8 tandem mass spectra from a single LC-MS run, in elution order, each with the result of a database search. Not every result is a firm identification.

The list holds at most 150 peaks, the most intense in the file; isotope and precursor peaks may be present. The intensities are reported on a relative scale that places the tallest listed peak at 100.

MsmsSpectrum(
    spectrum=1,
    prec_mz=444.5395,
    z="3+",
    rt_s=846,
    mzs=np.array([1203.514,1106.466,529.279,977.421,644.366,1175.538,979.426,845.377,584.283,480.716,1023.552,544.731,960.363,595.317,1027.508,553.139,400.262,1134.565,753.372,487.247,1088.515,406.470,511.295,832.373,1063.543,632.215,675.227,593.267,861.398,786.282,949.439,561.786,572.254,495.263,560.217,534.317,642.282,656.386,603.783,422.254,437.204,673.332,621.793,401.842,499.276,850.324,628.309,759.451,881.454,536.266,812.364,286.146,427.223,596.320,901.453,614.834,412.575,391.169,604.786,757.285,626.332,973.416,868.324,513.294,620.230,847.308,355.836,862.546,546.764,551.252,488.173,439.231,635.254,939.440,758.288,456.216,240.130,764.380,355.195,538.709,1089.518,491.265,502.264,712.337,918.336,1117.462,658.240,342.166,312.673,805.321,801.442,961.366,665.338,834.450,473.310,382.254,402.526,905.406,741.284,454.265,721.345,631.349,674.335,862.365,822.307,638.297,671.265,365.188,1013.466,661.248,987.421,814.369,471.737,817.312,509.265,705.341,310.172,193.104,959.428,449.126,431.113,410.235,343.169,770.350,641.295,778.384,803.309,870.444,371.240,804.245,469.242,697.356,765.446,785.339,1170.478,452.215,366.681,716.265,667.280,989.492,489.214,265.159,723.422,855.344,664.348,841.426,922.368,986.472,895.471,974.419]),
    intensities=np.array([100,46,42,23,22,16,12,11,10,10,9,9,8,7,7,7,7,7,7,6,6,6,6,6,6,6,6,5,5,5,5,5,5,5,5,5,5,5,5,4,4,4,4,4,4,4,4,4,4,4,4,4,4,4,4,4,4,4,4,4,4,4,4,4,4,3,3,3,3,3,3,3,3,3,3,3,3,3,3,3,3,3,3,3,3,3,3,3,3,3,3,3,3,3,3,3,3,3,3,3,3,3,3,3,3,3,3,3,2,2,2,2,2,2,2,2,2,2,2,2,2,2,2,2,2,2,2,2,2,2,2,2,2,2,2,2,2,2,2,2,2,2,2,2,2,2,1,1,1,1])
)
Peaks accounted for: y9 (1203.514) | y8 (1106.466) | y7 (977.421) | y6-NH3 (845.377) | b8^2 (544.731) | y3 (400.262) | y4-H2O (511.295) | b9^2 (593.267) | b6-NH3 (786.282) | y9^3 (401.842) | b3 (355.195) | y3-H2O (382.254) | b5-NH3 (671.265) | y7-H2O (959.428) | int(DW(diox)D) (449.126) | b6 (803.309) | b4-H2O (452.215) | y7^2 (489.214) | y4^2 (265.159)
Proposed peptides: {"KPEDW(diox)DERPK": "moderate"}
Observed mass: 1330.597 Da

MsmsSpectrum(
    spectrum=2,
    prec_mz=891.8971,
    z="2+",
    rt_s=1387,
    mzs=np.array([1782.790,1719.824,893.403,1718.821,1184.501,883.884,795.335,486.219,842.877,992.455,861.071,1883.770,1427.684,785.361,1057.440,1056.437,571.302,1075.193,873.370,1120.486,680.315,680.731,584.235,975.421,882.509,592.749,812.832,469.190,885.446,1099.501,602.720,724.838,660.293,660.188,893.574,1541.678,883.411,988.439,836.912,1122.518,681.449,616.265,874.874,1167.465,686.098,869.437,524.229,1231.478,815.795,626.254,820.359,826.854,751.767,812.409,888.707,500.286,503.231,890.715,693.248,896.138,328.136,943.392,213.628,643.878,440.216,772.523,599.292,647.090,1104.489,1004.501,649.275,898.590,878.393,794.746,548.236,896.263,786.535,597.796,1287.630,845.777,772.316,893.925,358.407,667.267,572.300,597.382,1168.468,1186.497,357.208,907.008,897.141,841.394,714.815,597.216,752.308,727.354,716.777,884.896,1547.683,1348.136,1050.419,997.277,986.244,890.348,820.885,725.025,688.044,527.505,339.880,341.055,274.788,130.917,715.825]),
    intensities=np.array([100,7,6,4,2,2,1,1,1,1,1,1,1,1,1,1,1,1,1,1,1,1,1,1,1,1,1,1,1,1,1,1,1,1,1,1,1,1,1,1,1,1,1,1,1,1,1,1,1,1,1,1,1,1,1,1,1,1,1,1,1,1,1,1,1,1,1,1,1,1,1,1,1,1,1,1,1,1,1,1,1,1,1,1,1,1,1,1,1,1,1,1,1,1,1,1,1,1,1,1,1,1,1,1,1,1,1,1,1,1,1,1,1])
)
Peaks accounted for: parent (1782.790) | y9 (1184.501) | b4 (486.219) | y8 M+1 (1057.440) | y8 (1056.437) | y9-NH3^2 (584.235) | y9^2 (592.749) | b4-NH3 (469.190) | b9-NH3 (1099.501) | y12 (1541.678) | b8 (988.439) | y9-NH3 (1167.465) | y13-NH3^2 (826.854) | b5 (599.292) | y5 (667.267) | y9-NH3 M+1 (1168.468) | b7 (841.394) | b6 (727.354)
Proposed peptides: {"LQDEIQNM(ox)KEEM(diox)AR": "very weak"}
Observed mass: 1781.780 Da

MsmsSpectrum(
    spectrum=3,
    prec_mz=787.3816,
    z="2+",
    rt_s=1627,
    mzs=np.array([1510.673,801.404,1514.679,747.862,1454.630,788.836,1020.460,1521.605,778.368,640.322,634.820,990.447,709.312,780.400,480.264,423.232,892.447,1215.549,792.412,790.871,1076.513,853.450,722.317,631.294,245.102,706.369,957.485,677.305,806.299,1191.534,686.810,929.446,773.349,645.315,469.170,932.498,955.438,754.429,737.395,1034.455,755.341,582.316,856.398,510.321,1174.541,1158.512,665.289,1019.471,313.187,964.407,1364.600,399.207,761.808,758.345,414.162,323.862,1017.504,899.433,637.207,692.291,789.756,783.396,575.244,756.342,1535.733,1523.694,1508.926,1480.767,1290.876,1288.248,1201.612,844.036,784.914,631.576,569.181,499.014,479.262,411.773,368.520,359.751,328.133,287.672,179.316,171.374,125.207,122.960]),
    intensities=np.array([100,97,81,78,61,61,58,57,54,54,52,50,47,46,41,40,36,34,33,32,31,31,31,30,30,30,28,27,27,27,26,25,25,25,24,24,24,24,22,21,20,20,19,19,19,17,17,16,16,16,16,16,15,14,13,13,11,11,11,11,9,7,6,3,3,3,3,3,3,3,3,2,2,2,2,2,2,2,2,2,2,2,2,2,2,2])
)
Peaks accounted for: none
Proposed peptides: none found
Observed mass: 1572.749 Da

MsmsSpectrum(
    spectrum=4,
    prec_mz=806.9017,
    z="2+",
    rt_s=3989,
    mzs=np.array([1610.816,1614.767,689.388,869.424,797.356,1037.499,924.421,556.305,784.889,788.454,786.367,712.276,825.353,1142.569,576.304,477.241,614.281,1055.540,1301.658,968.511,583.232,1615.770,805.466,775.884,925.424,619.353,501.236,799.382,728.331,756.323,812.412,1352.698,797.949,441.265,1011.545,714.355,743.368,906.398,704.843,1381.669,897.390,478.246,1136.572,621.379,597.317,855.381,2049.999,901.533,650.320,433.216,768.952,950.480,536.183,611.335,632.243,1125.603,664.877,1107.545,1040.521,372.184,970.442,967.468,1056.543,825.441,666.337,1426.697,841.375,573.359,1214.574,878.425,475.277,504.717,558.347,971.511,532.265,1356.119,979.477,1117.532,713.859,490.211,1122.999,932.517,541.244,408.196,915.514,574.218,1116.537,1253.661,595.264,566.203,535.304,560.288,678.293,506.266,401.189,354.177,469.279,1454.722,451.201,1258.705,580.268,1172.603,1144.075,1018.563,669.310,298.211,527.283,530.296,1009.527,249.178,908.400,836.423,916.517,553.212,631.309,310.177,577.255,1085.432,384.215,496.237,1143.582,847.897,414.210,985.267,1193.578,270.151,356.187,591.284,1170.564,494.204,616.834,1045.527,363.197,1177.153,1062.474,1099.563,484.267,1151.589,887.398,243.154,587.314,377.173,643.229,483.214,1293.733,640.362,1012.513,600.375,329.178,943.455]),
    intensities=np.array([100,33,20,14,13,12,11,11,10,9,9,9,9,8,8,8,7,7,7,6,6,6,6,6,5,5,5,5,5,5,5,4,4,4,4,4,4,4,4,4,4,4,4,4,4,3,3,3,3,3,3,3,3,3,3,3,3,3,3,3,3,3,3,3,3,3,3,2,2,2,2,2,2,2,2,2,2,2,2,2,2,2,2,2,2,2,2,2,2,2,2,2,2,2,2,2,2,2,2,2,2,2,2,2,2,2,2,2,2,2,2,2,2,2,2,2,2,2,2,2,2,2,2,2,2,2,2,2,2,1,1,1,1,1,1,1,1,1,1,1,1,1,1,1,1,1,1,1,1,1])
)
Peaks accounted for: y7 (689.388) | a7 (797.356) | b9 (1037.499) | b8 (924.421) | y8 (788.454) | b6 (712.276) | b7 (825.353) | y6 (576.304) | y5 (477.241) | b5 (583.232) | b8 M+1 (925.424) | b8-H2O (906.398) | y5 M+1 (478.246) | b10 (1136.572) | y9 (901.533) | b5-NH3 (566.203) | b10-NH3^2 (560.288) | y12 (1258.705) | b11 (1193.578) | y3 (363.197)
Proposed peptides: {"KSDIDEIVLVGGSTR, carrying an aluminium ion in place of three protons (+23.958 Da) at an undetermined site": "strong"}
Organism: Homo sapiens
Observed mass: 1611.789 Da

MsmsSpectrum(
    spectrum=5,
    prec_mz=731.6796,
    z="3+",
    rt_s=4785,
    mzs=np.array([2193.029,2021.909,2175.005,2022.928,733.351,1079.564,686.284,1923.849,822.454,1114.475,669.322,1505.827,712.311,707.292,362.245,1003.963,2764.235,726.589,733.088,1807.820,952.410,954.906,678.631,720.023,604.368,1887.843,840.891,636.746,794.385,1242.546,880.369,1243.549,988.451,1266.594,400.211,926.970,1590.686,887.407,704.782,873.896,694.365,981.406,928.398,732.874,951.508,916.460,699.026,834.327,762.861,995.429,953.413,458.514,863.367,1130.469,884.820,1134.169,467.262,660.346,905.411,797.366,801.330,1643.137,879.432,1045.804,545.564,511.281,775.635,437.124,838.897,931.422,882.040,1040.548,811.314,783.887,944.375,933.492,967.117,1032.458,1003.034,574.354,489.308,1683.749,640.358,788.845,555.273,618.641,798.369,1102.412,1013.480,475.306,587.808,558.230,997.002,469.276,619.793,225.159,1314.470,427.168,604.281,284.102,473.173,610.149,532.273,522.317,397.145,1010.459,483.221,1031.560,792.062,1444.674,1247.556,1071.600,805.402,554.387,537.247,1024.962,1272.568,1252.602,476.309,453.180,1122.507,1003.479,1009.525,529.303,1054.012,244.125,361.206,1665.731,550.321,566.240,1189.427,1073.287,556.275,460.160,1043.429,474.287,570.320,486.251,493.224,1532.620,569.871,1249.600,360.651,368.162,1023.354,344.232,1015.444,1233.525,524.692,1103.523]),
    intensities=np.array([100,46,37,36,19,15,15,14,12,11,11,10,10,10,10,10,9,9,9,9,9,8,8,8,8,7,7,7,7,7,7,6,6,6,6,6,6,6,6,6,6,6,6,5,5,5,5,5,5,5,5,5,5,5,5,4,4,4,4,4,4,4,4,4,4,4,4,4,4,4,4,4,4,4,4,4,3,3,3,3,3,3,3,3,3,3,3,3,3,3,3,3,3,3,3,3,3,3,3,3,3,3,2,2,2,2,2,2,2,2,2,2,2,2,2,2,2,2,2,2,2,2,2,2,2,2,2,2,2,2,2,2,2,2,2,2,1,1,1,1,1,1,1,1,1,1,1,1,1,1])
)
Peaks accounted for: none
Proposed peptides: not identified
Observed mass: 2192.017 Da

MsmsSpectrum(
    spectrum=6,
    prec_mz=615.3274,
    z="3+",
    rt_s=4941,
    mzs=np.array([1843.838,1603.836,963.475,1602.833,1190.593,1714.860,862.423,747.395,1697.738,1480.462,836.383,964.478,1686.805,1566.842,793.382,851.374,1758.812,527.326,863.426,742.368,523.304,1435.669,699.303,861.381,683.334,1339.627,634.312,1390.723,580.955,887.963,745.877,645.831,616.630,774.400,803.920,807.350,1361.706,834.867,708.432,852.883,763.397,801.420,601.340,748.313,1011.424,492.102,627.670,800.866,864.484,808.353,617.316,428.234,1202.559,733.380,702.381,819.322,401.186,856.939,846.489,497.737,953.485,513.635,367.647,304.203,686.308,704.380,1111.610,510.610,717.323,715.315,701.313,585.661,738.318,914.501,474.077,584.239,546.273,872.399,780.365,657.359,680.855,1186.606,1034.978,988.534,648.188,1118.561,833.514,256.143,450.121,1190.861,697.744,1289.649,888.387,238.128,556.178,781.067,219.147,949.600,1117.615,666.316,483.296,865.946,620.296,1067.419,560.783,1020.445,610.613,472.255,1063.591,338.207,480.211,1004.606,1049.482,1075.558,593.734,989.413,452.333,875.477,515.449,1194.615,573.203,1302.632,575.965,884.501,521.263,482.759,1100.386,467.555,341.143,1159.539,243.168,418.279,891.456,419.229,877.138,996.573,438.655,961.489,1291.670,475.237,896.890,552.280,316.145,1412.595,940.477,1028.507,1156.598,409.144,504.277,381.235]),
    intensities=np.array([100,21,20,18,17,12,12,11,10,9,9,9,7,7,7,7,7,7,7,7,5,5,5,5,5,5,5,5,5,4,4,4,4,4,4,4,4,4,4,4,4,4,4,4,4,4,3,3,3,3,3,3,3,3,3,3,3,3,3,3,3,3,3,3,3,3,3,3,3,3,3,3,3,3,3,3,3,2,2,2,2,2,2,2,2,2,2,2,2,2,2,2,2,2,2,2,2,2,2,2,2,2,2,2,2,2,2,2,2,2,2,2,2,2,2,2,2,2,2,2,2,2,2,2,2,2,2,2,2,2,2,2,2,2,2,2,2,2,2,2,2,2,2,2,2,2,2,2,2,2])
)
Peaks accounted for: y14 M+1 (1603.836) | y8 (963.475) | y14 (1602.833) | y10 (1190.593) | y7 (862.423) | y6 (747.395) | y8 M+1 (964.478) | y7 M+1 (863.426) | y5 (634.312) | b8-NH3 (864.484) | y15-H2O^2 (856.939) | y12^2 (680.855) | y11 (1289.649) | y15^2 (865.946) | b3-NH3 (338.207)
Proposed peptides: {"LQLEAVNITDLSEN(deam)RK": "moderate", "LQLEAVNITDLSENR(cit)K": "very weak"}
Observed mass: 1842.960 Da

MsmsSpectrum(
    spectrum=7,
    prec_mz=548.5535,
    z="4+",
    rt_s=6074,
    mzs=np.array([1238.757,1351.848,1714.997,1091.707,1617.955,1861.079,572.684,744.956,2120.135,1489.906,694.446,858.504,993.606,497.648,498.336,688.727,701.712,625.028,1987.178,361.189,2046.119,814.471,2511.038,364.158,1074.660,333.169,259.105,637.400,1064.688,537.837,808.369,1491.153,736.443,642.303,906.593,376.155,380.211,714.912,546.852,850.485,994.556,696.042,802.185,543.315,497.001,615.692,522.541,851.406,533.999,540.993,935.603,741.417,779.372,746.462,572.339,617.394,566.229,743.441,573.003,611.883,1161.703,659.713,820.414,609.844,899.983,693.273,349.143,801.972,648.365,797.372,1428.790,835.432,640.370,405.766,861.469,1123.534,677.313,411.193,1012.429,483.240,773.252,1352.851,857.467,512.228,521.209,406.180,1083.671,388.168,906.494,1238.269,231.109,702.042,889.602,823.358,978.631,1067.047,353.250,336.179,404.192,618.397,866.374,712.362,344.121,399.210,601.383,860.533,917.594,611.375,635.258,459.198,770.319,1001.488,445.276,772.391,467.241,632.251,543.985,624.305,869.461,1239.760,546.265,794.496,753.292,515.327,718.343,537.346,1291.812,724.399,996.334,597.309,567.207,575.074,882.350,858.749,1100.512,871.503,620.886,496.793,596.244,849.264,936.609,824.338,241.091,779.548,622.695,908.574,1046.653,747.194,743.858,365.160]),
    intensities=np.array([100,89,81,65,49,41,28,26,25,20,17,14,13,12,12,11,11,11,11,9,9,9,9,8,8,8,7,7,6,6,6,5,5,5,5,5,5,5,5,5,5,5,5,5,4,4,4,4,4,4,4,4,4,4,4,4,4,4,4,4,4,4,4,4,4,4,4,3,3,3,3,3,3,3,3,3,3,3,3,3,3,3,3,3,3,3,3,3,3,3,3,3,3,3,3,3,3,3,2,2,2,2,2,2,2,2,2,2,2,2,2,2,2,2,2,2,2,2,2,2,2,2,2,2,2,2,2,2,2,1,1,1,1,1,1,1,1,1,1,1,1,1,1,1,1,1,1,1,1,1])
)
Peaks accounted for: y11 (1238.757) | y12 (1351.848) | y15 (1714.997) | y10 (1091.707) | y14 (1617.955) | y13^2 (744.956) | y4 (498.336) | y18-NH3 (2046.119) | int(PEH) (364.158) | y10-NH3 (1074.660) | y10-NH3^2 (537.837) | y13-NH3^2 (736.443) | y15^3 (572.339) | y7^2 (405.766) | y12 M+1 (1352.851) | y11-NH3^2 (611.375) | b5-H2O (459.198) | int(PEHIF) (624.305) | y11 M+1 (1239.760) | b10 (1100.512) | int(PEH) M+1 (365.160)
Proposed peptides: {"AGSNFPEHIFPALVGRPIIR": "strong"}
Mods: none
Mass error: -9.7 ppm
Organism: Homo sapiens
Observed mass: 2190.185 Da

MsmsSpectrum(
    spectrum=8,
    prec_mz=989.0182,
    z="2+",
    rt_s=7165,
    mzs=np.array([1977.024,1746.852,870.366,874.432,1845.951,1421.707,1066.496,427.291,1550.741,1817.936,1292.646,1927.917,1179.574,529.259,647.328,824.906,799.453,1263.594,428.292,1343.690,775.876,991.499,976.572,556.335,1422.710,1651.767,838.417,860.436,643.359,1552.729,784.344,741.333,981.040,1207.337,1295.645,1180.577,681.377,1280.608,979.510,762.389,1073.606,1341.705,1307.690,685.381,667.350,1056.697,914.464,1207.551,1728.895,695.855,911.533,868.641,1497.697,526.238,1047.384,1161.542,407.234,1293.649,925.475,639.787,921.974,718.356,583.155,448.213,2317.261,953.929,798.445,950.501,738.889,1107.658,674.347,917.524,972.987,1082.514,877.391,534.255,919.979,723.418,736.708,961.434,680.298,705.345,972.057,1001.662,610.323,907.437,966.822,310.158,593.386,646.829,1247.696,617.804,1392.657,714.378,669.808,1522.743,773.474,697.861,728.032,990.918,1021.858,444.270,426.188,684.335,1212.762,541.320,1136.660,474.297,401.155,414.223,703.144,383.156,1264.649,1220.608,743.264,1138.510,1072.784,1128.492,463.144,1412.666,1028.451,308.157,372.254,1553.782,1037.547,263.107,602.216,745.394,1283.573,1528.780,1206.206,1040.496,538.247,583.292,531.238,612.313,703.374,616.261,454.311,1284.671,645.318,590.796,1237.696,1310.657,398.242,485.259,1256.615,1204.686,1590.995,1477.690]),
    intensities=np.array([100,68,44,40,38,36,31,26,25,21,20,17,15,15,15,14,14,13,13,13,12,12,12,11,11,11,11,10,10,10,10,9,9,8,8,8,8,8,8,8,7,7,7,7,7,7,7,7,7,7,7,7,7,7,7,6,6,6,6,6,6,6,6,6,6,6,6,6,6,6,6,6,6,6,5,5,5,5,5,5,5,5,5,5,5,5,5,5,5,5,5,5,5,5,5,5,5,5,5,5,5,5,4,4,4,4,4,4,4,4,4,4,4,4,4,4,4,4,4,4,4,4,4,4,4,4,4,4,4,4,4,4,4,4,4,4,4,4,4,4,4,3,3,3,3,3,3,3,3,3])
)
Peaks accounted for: parent (1977.024) | b15 (1746.852) | b7 (870.366) | b16 (1845.951) | b12 (1421.707) | b9 (1066.496) | y4 (427.291) | b13 (1550.741) | a16 (1817.936) | b11 (1292.646) | b10 (1179.574) | b4 (529.259) | y4 M+1 (428.292) | b13^2 (775.876) | y5 (556.335) | b12 M+1 (1422.710) | b6 (741.333) | b10 M+1 (1180.577) | int(PVLLEE) (681.377) | y6 (685.381) | b16-H2O^2 (914.464) | y8 (911.533) | b10-H2O (1161.542) | b11 M+1 (1293.649) | y7 (798.445) | y10 (1107.658) | b11^2 (646.829) | a13 (1522.743) | b3 (414.223) | int(PDEPV) (538.247) | int(LLEE) (485.259)
Proposed peptides: {"AWRDPDEPVLLEEPVVL": "very strong"}
Mods: none
Mass error: -1.8 ppm
Organism: Homo sapiens
Observed mass: 1976.022 Da

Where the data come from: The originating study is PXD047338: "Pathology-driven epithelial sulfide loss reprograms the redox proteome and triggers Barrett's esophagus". Sample from Homo sapiens. The enzyme used for digestion was trypsin. Spectrometer: timsTOF Pro 2.